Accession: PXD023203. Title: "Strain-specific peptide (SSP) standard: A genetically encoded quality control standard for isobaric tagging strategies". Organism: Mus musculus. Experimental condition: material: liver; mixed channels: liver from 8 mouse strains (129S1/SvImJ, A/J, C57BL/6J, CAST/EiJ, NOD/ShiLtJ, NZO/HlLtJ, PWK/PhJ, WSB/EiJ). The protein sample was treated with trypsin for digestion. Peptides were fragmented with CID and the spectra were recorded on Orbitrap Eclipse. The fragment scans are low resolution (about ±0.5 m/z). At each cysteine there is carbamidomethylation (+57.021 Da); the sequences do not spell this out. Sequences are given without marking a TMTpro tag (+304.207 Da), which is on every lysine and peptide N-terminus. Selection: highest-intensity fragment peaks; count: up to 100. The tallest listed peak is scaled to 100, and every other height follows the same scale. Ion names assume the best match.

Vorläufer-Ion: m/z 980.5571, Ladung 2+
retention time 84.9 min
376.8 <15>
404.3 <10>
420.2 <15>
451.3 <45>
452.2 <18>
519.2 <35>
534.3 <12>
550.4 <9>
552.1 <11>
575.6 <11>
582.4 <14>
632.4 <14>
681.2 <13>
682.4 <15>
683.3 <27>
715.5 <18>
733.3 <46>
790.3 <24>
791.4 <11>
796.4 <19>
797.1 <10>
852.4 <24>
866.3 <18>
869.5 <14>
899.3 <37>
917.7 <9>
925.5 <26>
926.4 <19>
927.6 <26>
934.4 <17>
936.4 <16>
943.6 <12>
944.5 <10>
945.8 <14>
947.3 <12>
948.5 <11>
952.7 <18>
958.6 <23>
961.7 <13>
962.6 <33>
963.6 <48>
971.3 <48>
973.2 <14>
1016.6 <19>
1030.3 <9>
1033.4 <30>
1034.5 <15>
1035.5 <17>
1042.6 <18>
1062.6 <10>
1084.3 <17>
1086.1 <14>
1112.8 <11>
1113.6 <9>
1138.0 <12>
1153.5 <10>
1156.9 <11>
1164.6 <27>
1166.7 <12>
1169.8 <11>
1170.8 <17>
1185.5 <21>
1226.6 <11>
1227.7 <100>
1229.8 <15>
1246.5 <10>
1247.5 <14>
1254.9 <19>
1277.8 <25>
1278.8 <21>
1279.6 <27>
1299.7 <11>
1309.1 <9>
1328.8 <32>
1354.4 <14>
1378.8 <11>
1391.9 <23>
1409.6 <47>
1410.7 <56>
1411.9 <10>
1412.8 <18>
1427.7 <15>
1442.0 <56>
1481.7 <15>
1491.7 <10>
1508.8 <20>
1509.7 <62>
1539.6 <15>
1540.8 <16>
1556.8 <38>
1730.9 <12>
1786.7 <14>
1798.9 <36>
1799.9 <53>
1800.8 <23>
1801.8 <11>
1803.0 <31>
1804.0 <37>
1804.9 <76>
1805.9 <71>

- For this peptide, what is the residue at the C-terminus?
  K, that is, lysine.

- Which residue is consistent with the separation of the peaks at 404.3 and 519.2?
  Observed difference: 114.9. Matching residue: aspartate (D). Residue mass: 115.0.

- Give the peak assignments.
  451.3 (y1 +K), 582.4 (y2 +M), 683.3 (y3 +T), 796.4 (y4 +L), 1016.6 (y6 +YG), 1227.7 (y8 +PN), 1328.8 (y9 +T), 1442.0 (y10 +L), 1556.8 (y11 +D), 404.3 (b1 +V), 519.2 (b2 +D), 632.4 (b3 +L), 733.3 (b4 +T), 1164.6 (b8), 1277.8 (b9 +L), 1378.8 (b10 +T), 1509.7 (b11 +M), 715.5 (b4-H2O), 1491.7 (b11-H2O), 971.3 (p-H2O++), 452.2 (y1 M+1), 1278.8 (b9 M+1)

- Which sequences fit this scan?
  * VDLTPNYGLTMK [99%]

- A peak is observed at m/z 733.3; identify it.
  m/z 733.3: b4, the first 4 residues (VDLT), charge 1+.